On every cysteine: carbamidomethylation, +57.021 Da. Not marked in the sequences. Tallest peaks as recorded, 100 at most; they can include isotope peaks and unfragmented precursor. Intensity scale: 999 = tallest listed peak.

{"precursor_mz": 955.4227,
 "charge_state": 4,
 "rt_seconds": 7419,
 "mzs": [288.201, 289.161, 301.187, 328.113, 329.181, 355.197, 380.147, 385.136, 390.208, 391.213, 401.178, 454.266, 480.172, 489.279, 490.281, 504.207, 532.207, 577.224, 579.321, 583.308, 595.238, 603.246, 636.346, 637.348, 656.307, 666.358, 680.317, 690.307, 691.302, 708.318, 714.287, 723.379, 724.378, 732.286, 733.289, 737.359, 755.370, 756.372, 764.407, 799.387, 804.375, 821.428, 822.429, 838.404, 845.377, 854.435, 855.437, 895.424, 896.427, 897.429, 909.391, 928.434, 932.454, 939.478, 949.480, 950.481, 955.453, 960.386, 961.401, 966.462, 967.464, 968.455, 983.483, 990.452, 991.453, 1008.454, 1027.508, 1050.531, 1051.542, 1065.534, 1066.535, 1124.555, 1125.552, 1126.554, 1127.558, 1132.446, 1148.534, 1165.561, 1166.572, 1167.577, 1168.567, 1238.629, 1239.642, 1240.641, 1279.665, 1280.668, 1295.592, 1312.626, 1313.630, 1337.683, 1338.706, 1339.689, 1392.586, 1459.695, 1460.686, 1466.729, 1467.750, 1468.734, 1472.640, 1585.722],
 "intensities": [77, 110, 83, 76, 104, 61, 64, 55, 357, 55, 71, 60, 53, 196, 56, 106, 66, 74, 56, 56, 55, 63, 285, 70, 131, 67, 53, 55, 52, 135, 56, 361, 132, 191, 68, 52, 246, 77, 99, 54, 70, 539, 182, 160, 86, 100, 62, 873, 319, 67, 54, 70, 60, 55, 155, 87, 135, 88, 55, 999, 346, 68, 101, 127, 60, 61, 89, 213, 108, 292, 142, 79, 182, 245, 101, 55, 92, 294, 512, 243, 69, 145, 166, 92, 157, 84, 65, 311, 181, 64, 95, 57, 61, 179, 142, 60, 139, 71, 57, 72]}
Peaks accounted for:
m/z 289.16: y_2
m/z 390.21: y_3
m/z 489.28: y_4
m/z 636.35: y_5
m/z 764.41: y_6
m/z 821.43: y_7
m/z 949.48: y_8
m/z 1050.53: y_9
m/z 1165.56: y_10
m/z 1312.63: y_11
m/z 1459.70: y_12
m/z 380.15: b_3
m/z 595.24: b_5
m/z 708.32: b_6
m/z 909.39: b_9
m/z 1008.45: b_10
m/z 1392.59: b_14
m/z 932.45: y_8-NH3
m/z 1148.53: y_10-NH3
m/z 1295.59: y_11-NH3
m/z 577.22: b_5-H2O
m/z 690.31: b_6-H2O
m/z 691.30: b_6-NH3
m/z 990.45: b_10-H2O
m/z 328.11: int(PDD)
m/z 329.18: int(SQI)
m/z 385.14: int(PDDG)
m/z 532.21: int(PDDGF)
m/z 391.21: y_3 13C
m/z 490.28: y_4 13C
m/z 637.35: y_5 13C
m/z 822.43: y_7 13C
m/z 950.48: y_8 13C
m/z 991.45: b_10-H2O 13C
m/z 1051.54: y_9 13C
m/z 1313.63: y_11 13C
m/z 1460.69: y_12 13C
Suggested sequence: SEYSQIGGSVPDDGFAEIDGDGYFFDTQGQFVTNR
Confidence: confident
PTMs: none; Monoisotopic mass: 3817.6656 Da; Mass error: -1.0 ppm; Measured neutral mass: 3817.662 Da

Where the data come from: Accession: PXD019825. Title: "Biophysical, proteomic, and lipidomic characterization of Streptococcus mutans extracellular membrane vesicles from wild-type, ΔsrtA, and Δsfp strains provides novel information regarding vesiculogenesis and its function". The analysed material came from Streptococcus mutans serotype C. Experimental condition: material: cytoplasmic membrane; medium: Terleckyj defined medium; genotype: srtA deletion. Digestion protease: trypsin. The instrument was Q Exactive HF.